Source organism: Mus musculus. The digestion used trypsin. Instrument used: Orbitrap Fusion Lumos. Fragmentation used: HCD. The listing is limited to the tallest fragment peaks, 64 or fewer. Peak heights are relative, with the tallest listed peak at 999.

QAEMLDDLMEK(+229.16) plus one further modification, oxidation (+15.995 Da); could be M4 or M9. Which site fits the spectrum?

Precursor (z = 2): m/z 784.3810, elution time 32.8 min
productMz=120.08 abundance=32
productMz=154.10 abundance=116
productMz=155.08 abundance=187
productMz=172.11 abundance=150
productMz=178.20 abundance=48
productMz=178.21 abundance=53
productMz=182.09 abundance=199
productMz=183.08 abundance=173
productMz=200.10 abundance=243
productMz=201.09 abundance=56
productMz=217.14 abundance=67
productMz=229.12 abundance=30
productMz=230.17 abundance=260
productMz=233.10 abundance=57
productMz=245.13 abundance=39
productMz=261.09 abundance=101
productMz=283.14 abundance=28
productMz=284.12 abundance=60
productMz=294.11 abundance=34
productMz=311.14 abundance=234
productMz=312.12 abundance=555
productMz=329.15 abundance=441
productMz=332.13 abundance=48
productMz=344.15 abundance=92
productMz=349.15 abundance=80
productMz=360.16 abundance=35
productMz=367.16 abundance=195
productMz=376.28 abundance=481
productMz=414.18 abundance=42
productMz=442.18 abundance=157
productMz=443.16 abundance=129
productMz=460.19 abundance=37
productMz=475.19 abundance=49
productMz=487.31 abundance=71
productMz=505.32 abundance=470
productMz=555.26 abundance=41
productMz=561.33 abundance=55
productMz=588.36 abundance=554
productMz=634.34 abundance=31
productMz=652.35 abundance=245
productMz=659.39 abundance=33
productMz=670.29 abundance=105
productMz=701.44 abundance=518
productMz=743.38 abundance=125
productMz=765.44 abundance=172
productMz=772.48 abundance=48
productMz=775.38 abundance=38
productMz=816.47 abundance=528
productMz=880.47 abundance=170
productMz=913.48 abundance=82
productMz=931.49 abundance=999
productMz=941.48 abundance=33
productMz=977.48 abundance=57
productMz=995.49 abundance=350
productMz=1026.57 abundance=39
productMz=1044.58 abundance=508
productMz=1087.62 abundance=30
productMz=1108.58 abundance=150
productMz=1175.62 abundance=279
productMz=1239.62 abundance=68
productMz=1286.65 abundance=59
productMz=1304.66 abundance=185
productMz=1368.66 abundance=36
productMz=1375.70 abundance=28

The modification must be on M9, not on M4, to fit y3 at 652.35, y4 at 765.44 and y6 at 995.49. With the modification at M9, the peptide reads QAEMLDDLM(+15.99)EK(+229.16).

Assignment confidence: 99%
Fragment matches: 172.11 a2, 182.09 b2-H2O, 183.08 b2-NH3, 200.10 b2, 201.09 internal-AE, 217.14 internal-ML-CO, 229.12 internal-LD, 230.17 tag ion, 233.10 internal-EM-CO, 245.13 internal-ML, 261.09 internal-EM, 311.14 b3-H2O, 312.12 b3-NH3, 329.15 b3, 332.13 internal-AEM, 344.15 internal-LDD, 360.16 internal-MLD, 376.28 y1, 442.18 b4-H2O, 443.16 b4-NH3, 460.19 b4, 475.19 internal-MLDD, 487.31 y2-H2O, 505.32 y2, 555.26 b5-H2O, 588.36 y3-CH4SO, 634.34 y3-H2O, 652.35 y3, 670.29 b6-H2O, 701.44 y4-CH4SO, 765.44 y4, 775.38 precursor-H2O++, 816.47 y5-CH4SO, 880.47 y5, 931.49 y6-CH4SO, 977.48 y6-H2O, 995.49 y6, 1044.58 y7-CH4SO, 1108.58 y7, 1175.62 y8-CH4SO, 1239.62 y8, 1304.66 y9-CH4SO, 1368.66 y9, 1375.70 y10-CH4SO